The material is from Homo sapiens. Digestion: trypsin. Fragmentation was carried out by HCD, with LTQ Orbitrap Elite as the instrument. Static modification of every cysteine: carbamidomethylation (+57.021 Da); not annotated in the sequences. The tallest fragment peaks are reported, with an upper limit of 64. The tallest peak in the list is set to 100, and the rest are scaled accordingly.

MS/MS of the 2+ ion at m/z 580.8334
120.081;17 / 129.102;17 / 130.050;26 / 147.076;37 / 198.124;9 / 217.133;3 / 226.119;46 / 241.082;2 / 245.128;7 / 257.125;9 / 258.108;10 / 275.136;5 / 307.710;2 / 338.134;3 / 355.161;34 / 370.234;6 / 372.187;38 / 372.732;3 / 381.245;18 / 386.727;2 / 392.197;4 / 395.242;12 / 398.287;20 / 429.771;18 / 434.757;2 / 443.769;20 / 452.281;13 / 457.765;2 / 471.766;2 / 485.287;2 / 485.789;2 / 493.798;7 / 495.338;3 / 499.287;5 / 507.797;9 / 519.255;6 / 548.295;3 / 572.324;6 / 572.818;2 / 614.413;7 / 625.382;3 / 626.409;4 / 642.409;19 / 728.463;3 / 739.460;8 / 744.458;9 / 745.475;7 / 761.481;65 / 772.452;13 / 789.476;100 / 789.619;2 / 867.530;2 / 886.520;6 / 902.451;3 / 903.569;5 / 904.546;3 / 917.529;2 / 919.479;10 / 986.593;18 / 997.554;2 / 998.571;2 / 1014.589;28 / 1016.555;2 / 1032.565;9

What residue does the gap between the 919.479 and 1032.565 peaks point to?
The gap equals 113.086 and corresponds to leucine or isoleucine (L/I), which has a residue mass of 113.084.

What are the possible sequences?
1) KIRPFFPQQ 0.99

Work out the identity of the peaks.
120.081 imm F, 130.050 y1-17, 147.076 y1, 198.124 internal PQ-28, 217.133 internal PF-28, 226.119 internal PQ, 245.128 internal PF, 257.125 y2-18, 258.108 y2-17, 275.136 y2, 355.161 y3-17, 372.187 y3, 386.727 b6-17^2, 392.197 internal PFF, 395.242 b6^2, 398.287 b3, 443.769 b7^2, 495.338 b4, 499.287 b8-17^2, 507.797 b8^2, 519.255 y4, 548.295 internal RPFF, 572.324 precursor-17^2, 614.413 a5, 625.382 b5-17, 642.409 b5, 761.481 a6, 772.452 b6-17, 789.476 b6, 902.451 y7-17, 919.479 y7, 986.593 a8, 997.554 b8-17, 1014.589 b8, 1032.565 y8

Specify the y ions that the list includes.
y1, y2, y3, y4, y7 and y8.

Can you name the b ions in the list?
b3, b4, b5, b6, b7 and b8.